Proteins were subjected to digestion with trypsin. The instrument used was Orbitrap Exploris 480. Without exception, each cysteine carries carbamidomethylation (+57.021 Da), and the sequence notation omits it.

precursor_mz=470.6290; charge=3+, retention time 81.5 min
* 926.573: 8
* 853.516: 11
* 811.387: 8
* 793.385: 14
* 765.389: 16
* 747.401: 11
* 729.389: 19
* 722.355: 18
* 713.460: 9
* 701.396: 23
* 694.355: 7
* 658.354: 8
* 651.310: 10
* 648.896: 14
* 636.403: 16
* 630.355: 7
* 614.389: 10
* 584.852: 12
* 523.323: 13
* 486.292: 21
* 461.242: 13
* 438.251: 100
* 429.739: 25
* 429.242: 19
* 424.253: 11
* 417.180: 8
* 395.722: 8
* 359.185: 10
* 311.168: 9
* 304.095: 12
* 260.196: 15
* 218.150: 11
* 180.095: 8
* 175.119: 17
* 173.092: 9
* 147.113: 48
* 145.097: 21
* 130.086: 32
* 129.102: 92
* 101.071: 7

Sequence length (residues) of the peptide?
Its length is 12 residues.

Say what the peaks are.
147.11 y1 +K
260.20 y2 +I
486.29 y4 +PE
614.39 y5 +K
713.46 y6 +V
926.57 y8 +NV
584.85 y10++ +LE
648.90 y11++ +K
129.10 y1-H2O
130.09 y1-NH3

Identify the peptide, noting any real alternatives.
1. LKLENVVKPEIK, probability 0.99